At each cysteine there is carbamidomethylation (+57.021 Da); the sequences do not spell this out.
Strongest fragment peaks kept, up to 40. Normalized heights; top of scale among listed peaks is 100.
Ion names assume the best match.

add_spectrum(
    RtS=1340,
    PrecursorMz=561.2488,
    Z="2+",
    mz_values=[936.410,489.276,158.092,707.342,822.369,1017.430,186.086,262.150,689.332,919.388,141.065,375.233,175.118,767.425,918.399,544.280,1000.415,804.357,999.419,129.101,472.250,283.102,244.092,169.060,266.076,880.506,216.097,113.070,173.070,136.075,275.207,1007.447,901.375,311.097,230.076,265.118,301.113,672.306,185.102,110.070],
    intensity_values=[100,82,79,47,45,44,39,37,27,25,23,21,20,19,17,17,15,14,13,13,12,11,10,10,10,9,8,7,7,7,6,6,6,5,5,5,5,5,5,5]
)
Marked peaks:
y1 175.118
y2 262.150
y3 375.233
y4 489.276
y5 707.342
y6 822.369
y7 936.410
y8 1007.447
b2 186.086
y4-NH3 472.250
y5-H2O 689.332
y6-H2O 804.357
y7-H2O 918.399
y7-NH3 919.388
b2-NH3 169.060
b3-NH3 283.102
a2 158.092
internal ND 230.076
internal AND 301.113
First choice: NANDW(diox)NLSR, 90%
Molecular formula: C45H68N16O18
Calculated monoisotopic mass: 1120.4897 Da
Matched intensity: 72%
Backbone bonds with an ion: 8 of 8
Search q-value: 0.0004
Order not shown by the fragments: none

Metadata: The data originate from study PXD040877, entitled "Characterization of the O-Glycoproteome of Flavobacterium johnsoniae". The sample originates from Flavobacterium johnsoniae UW101. The sample: strain: UW101; material: soluble fraction; extract: SDS-PAGE gel bands, trypsin digest. Protease: trypsin. For these measurements the instrument was Orbitrap Fusion Lumos.